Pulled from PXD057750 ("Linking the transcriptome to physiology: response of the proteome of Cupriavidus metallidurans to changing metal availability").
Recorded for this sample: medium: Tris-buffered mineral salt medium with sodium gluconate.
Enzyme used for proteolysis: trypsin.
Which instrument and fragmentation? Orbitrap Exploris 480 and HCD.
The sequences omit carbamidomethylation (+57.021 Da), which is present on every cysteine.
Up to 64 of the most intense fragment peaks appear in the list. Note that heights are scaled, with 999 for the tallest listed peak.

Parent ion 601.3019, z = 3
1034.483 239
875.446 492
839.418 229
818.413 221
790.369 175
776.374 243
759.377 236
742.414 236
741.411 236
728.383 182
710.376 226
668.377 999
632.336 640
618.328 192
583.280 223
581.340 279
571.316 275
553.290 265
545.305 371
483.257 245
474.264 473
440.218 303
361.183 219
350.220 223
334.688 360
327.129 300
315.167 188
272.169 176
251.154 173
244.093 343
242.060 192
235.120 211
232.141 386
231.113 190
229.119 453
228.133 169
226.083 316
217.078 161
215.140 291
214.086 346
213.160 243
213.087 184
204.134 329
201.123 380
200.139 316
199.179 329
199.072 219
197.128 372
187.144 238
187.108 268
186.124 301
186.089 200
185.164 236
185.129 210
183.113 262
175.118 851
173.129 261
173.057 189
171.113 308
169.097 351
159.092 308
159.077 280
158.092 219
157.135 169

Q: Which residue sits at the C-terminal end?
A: Arginine [R].

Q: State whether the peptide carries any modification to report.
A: None.

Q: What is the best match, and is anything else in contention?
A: ENTIIIDGAGDASAIEGR
ID confidence: 0.99

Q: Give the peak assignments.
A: 175.118 = y(1)+ +R; 232.141 = y(2)+ +G; 361.183 = y(3)+ +E; 474.264 = y(4)+ +I; 545.305 = y(5)+ +A; 632.336 = y(6)+ +S; 244.093 = b(2)+ +EN; 158.092 = y(1)-NH3+; 226.083 = b(2)-H2O+; 327.129 = b(3)-H2O+; 440.218 = b(4)-H2O+; 839.418 = b(8)-NH3+; 186.089 = int(GAG)

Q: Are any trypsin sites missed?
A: Zero missed sites.